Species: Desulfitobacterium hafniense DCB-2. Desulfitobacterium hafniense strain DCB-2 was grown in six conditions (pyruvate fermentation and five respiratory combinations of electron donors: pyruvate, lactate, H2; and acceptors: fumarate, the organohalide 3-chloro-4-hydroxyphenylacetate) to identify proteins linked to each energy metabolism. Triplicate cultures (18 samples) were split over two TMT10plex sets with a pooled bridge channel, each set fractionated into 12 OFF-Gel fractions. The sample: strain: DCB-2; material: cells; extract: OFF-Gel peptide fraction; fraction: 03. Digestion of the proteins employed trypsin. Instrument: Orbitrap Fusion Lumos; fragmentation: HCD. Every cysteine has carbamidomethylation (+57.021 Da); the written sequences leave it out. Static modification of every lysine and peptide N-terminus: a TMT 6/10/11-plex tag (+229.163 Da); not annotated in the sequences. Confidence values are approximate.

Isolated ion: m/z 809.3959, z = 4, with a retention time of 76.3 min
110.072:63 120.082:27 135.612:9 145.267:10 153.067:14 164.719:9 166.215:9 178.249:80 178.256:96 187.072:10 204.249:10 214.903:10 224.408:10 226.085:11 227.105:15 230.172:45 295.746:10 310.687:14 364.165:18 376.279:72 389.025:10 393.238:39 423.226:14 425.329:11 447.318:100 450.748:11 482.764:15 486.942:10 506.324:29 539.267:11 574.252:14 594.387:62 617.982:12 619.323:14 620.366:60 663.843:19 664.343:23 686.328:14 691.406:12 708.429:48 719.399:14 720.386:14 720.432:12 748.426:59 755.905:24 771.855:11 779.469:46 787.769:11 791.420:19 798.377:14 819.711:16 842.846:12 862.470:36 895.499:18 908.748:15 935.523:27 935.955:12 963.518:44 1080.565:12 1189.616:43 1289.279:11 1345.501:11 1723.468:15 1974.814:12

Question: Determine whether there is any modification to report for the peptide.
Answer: Yes. The peptide carries the following: oxidation on M15.

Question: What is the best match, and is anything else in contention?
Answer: YLNQNTPEHLAAHCM(ox)EDADANFAK 99%

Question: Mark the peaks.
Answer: 110.072: imm H, 120.082: imm F, 187.072: internal DA, 227.105: internal PE, 230.172: cleaved tag, 364.165: internal PEH, 376.279: y1, 393.238: b1, 447.318: y2, 506.324: b2, 594.387: y3, 619.323: internal PEHLAA, 620.366: b3, 663.843: b9++, 664.343: b9++ M+1, 691.406: y4-NH3, 708.429: y4, 720.386: b10++, 720.432: a4, 748.426: b4, 755.905: b11++, 779.469: y5, 791.420: b12++, 862.470: b5, 935.523: a6, 963.518: b6, 1080.565: y8, 1189.616: b8

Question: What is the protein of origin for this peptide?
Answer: 3-isopropylmalate dehydratase small subunit (leuD, B8FUA0), residues 21 to 44.